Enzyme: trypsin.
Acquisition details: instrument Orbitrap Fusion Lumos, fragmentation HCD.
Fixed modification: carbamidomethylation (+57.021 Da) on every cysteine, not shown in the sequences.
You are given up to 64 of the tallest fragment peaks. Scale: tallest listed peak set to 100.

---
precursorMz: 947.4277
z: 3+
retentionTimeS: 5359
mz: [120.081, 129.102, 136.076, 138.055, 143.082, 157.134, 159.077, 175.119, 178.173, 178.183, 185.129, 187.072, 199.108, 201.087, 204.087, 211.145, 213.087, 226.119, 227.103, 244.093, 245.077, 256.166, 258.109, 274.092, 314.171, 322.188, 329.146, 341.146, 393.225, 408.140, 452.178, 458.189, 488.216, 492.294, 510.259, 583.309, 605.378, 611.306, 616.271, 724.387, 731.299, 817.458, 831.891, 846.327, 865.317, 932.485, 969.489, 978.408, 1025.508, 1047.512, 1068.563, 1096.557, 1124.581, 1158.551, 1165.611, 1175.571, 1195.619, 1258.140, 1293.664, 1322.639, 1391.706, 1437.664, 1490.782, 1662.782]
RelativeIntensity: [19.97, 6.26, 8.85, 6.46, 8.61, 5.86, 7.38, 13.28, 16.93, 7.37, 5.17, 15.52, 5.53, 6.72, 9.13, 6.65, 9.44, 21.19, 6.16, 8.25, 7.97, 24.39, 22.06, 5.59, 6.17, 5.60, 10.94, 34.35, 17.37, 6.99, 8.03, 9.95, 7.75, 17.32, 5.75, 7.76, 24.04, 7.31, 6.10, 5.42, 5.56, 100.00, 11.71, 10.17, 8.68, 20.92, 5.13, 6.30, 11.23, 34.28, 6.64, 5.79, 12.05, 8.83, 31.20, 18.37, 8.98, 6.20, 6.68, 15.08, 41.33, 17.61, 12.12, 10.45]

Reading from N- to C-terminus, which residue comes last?
That is arginine (R).

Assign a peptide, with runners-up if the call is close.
{"DAAAEYDELAEPQDFQDDPDIVAFR": 0.98}

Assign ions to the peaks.
  175.119 y1
  322.188 y2
  393.225 y3
  492.294 y4
  605.378 y5
  817.458 y7
  932.485 y8
  1047.512 y9
  1175.571 y10
  1322.639 y11
  1437.664 y12
  1662.782 y14
  831.891 y14 2+
  187.072 b2
  258.109 b3
  329.146 b4
  458.189 b5
  865.317 b8
  978.408 b9
  1158.551 y10-NH3
  159.077 a2
  157.134 LA-CO internal
  185.129 LA internal
  199.108 EP-CO internal
  201.087 AE internal
  213.087 DP internal
  226.119 PQ internal
  227.103 EP internal
  244.093 QD internal
  245.077 DE internal
  314.171 ELA internal
  341.146 PQD internal
  408.140 EYD internal
  488.216 PQDF internal
  616.271 PQDFQ internal
  731.299 PQDFQD internal
  120.081 imm. F
  136.076 imm. Y
Probable co-eluting peptide: AALAGGTTMIIDHVVPEPGSSLLTSFEK (3+), giving b2 143.082, b3 256.166, y4 510.259, y5 611.306, y6 724.387, y10 1068.563, y11 1165.611, y13 1391.706, y14 1490.782